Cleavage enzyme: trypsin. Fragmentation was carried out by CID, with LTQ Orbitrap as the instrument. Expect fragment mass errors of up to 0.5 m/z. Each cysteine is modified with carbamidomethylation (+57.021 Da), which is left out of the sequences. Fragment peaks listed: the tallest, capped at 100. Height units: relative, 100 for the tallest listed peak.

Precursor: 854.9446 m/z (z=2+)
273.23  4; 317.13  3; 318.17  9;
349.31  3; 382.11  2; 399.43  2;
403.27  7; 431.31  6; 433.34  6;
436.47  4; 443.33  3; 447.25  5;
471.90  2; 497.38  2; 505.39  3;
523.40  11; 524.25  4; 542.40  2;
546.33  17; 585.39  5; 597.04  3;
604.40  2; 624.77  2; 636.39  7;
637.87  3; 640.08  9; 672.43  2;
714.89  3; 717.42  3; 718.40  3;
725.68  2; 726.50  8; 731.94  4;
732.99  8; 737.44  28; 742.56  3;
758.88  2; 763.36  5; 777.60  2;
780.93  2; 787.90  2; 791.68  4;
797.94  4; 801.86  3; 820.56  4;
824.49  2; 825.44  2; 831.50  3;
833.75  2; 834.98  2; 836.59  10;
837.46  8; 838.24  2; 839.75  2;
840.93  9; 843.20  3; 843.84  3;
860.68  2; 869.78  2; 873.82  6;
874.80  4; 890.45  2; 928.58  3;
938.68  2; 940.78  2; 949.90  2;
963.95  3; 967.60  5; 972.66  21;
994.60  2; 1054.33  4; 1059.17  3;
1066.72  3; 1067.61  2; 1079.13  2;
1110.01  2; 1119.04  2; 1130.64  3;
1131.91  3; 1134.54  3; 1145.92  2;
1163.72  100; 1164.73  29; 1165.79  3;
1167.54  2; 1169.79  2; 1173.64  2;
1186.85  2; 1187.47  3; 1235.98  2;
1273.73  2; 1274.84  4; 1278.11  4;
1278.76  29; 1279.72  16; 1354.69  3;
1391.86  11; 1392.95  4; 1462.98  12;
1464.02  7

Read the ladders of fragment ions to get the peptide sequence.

The precursor appears at m/z 854.9446 with charge 2+; its neutral mass is 1707.875 Da.

We read the y series from the C-terminus, starting from water plus a proton (19.018):
y ion 349.31: +330.29 = an open gap
y ion 436.47: +87.16 = S
y ion 523.40: +86.93 = S
y ion 636.39: +112.99 = L/I
y ion 737.44: +101.05 = T
y ion 836.59: +99.15 = V
y ion 967.60: +131.01 = M
y ion 1066.72: +99.12 = V
y ion 1163.72: +97.00 = P
y ion 1278.76: +115.04 = D
y ion 1391.86: +113.10 = L/I
y ion 1462.98: +71.12 = A
From the end of the y ladder to the whole peptide (MH+): 245.90 = a gap that fits D + M, or F + V, or M(+15.99) + V (order open)

b-ion ladder, read starting at the N-terminus, from a single proton (1.007):
b ion 318.17: +317.16 = a gap that fits M + W (order open)
b ion 431.31: +113.14 = L/I
b ion 546.33: +115.02 = D
b ion 742.56: +196.23 = a gap that fits P + V (order open)
b ion 972.66: +230.10 = a gap that fits D + D, or E + T, or M + V (order open)
b ion 1186.85: +214.19 = a gap that fits D + V, or L/I + T (order open)
b ion 1273.73: +86.88 = S

The steps fix [245.90]ALDPVMVTLSS[330.29], where a mass stands for residues that they leave open. Each L may be isoleucine.

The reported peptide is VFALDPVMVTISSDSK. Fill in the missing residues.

245.90: VF, 246.137 by calculation
330.29: DSK, 330.154 by calculation
Whole peptide: calculated 1707.875 Da, measured 1707.875.

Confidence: firm, 99%
Fragment annotation:
318.17 → b3
349.31 → y3
431.31 → b4
436.47 → y4
505.39 → y5-18
523.40 → y5
524.25 → y5 isotope
546.33 → b5
636.39 → y6
640.08 → y12^2
737.44 → y7
742.56 → b7
836.59 → y8
967.60 → y9
972.66 → b9
1066.72 → y10
1067.61 → y10 isotope
1163.72 → y11
1164.73 → y11 isotope
1186.85 → b11
1273.73 → b12
1278.76 → y12
1279.72 → y12 isotope
1391.86 → y13
1392.95 → y13 isotope
1462.98 → y14
1464.02 → y14 isotope